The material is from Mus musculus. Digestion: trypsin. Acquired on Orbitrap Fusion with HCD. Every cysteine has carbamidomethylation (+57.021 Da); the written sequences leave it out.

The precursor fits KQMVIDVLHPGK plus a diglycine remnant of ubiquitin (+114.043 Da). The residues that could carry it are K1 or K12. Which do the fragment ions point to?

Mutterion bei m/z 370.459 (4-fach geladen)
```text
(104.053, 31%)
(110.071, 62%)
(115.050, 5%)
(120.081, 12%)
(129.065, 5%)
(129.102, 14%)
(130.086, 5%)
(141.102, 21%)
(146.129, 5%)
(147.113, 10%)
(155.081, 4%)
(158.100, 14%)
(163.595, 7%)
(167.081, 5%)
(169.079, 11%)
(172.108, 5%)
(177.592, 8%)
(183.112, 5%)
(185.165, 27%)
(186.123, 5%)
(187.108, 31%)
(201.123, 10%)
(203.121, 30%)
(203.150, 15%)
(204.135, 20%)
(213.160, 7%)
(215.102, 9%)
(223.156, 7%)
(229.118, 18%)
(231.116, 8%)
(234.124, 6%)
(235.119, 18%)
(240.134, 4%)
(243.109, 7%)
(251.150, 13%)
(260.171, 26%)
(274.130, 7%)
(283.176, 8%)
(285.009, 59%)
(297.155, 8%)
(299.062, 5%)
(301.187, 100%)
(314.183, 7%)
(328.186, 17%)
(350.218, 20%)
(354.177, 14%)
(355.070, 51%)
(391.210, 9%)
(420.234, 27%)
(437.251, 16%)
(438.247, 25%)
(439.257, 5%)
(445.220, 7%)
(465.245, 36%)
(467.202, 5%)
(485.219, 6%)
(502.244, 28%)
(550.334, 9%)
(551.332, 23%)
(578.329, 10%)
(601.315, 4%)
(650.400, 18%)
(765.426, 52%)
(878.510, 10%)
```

Site = K1; peptide = K(gg)QMVIDVLHPGK. Ion(s) y3 at 301.187, b3 at 502.244 and y7 at 765.426: match for K1, no match for K12.

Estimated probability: 0.99
Annotation: 104.05 Imm-M, 110.07 Imm-H, 129.10 y1-H2O, 130.09 y1-NH3, 147.11 y1, 155.08 int PG, 177.59 b2-NH3(2+), 185.17 int VI-CO, 186.12 y2-H2O, 187.11 y2-NH3, 201.12 int ID-CO, 203.12 int MV-CO, 204.14 y2, 213.16 int VI, 215.10 int DV, 223.16 int LH-CO, 229.12 int ID, 231.12 int MV, 235.12 int HP, 251.15 int LH, 283.18 y3-H2O, 301.19 y3, 328.19 int VID, 350.22 int VLH, 354.18 b2-NH3, 420.23 y4-H2O, 438.25 y4, 465.25 int DVLH, 485.22 b3-NH3, 502.24 b3, 551.33 y5, 601.32 b4, 650.40 y6, 765.43 y7, 878.51 y8